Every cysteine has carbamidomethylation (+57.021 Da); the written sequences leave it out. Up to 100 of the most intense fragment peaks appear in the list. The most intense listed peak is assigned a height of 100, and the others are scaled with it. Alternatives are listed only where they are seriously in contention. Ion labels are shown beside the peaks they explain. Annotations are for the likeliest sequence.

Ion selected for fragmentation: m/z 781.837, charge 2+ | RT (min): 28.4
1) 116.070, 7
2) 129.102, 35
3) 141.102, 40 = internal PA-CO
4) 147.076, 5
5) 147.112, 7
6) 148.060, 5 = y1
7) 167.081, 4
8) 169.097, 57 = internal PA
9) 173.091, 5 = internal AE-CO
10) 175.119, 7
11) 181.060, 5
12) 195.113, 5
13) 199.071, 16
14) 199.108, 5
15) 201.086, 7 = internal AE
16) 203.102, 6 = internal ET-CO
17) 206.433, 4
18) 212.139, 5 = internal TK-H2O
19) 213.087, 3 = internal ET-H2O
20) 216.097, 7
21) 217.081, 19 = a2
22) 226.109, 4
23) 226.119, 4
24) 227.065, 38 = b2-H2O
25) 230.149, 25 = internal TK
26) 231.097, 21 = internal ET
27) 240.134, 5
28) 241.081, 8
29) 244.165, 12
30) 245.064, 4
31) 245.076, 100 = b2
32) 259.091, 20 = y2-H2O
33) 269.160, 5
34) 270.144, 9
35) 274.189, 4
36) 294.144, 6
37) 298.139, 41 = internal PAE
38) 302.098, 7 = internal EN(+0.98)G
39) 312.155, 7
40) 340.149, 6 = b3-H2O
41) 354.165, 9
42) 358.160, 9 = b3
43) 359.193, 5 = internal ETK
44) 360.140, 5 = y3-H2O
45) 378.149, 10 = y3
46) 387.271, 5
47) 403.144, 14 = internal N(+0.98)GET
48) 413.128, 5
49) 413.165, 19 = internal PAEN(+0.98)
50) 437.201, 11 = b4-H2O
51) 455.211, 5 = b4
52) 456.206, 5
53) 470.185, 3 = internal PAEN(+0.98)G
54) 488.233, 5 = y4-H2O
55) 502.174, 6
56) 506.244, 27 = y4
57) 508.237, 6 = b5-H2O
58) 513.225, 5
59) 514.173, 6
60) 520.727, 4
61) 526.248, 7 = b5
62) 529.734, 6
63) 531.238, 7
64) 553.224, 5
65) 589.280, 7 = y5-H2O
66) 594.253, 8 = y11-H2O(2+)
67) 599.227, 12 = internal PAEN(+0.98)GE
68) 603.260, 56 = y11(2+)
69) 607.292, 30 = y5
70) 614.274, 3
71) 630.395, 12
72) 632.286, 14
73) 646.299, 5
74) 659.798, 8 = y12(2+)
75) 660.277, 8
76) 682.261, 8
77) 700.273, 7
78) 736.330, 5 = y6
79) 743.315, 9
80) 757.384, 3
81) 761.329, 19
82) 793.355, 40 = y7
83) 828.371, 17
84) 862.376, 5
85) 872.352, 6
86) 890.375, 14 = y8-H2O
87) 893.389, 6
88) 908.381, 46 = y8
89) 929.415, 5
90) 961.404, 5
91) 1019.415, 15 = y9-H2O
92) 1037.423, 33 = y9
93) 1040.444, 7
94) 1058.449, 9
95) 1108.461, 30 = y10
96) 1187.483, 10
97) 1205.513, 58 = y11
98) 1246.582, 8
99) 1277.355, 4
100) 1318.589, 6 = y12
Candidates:
#1 EDLPAEN(+0.98)GETKTEE - 0.99
PTMs: deamidation on N7
Monoisotopic mass: 1561.6631 Da
Intensity explained: 69%
Bond coverage: 11 of 13
Protein's organism: Homo sapiens
Neutral mass: 1561.659 Da

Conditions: Sampled organism(s): Homo sapiens. Fragmented by HCD.